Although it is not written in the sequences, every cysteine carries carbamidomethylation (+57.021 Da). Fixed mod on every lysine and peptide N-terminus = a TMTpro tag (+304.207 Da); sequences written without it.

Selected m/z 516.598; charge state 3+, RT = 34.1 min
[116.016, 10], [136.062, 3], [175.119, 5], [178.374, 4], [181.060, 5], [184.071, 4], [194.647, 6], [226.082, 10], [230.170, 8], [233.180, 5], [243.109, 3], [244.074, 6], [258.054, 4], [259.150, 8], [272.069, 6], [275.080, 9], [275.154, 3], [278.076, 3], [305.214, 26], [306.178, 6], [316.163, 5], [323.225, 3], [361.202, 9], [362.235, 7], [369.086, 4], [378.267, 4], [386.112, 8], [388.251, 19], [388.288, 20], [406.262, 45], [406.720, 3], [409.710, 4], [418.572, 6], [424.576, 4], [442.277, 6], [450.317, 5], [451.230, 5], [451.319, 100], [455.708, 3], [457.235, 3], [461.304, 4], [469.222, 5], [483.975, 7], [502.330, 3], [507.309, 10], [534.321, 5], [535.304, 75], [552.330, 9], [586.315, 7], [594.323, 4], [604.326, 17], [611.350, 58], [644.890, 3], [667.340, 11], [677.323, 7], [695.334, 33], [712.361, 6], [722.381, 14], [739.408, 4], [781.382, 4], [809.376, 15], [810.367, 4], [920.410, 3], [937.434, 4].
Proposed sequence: TECNQCK
Reliability: 99%
PTMs: only the fixed ones | Calculated mass: 1546.7729 Da | Protein match: RNA-binding protein EWS (Ewsr1, Q61545) | Position in protein: 537-543 | Protein's organism: Mus musculus | Observed mass: 1546.772 Da | Order taken from the database: none
Labelled peaks: 243.109 -> internal NQ, 275.080 -> internal CN, 305.214 -> cleaved tag, 306.178 -> y2^2+, 378.267 -> a1, 406.262 -> b1, 451.319 -> y1, 507.309 -> a2, 535.304 -> b2, 594.323 -> y2-NH3, 611.350 -> y2, 667.340 -> a3, 677.323 -> b3-H2O, 695.334 -> b3, 722.381 -> y3-NH3, 739.408 -> y3, 781.382 -> a4, 809.376 -> b4, 920.410 -> b5-NH3, 937.434 -> b5

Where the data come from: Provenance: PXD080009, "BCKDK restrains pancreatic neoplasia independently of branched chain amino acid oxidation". The sample originates from Mus musculus. Digest: trypsin. These are HCD spectra acquired on Orbitrap Fusion Lumos.